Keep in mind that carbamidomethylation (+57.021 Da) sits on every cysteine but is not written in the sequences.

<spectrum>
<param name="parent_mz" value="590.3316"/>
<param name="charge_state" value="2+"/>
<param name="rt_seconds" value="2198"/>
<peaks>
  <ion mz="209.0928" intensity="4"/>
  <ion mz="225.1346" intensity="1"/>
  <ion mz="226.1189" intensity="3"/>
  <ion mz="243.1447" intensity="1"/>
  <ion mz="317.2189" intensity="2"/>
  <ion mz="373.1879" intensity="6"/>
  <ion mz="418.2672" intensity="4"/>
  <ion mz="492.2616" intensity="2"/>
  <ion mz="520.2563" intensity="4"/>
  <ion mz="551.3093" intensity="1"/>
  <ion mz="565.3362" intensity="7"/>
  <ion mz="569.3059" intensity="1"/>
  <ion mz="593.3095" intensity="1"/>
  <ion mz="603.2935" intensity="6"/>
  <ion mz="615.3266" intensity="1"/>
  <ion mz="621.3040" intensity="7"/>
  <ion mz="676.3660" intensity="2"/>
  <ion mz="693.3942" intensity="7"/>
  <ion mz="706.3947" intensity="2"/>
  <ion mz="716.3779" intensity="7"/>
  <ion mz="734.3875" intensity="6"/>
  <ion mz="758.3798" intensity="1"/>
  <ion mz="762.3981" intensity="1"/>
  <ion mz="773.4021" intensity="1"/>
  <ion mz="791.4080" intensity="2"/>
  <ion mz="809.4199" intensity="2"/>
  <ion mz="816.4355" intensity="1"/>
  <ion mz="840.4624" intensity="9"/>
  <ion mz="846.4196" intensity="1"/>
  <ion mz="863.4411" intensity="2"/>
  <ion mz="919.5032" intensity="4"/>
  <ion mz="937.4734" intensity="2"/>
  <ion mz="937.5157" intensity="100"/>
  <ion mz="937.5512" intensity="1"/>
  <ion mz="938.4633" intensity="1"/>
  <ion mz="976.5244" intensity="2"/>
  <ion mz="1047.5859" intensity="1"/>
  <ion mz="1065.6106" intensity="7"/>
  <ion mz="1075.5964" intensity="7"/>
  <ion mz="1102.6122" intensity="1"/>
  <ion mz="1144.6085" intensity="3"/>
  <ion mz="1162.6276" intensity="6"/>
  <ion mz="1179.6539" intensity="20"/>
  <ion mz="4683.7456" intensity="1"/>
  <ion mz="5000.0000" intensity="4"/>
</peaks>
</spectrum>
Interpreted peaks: 317.2189 = y3 | 418.2672 = y4 | 565.3362 = y5 | 693.3942 = y6 | 840.4624 = y7 | 937.5157 = y8 | 1065.6106 = y9 | 243.1447 = b2 | 615.3266 = b5 | 762.3981 = b6 | 863.4411 = b7 | 976.5244 = b8 | 676.3660 = y6-NH3 | 919.5032 = y8-H2O | 225.1346 = b2-H2O | 226.1189 = b2-NH3 | 373.1879 = b6-NH3^2 | 846.4196 = b7-NH3 | 1179.6539 = prec | 520.2563 = int(PFQF) | 621.3040 = int(PFQFT) | 734.3875 = int(PFQFTL)
Hits:
- NKPFQFTLGK (0.99)
Matched intensity: 77%
Bond coverage: 8 of 9
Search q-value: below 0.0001
Protein: peptidylprolyl isomerase (BJG266_LOCUS43094, A0A815T4J7)
Location: 45-54
Order not fixed by the main ion series: G9-K10

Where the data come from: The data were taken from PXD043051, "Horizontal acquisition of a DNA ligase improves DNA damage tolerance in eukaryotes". organism=Adineta vaga. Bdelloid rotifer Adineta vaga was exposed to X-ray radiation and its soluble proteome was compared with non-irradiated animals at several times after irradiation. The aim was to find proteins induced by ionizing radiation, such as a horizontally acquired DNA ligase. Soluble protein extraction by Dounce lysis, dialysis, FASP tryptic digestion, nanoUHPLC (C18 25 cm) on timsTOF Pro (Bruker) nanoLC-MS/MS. Proteolysis was carried out with trypsin. The instrument in this experiment was timsTOF Pro.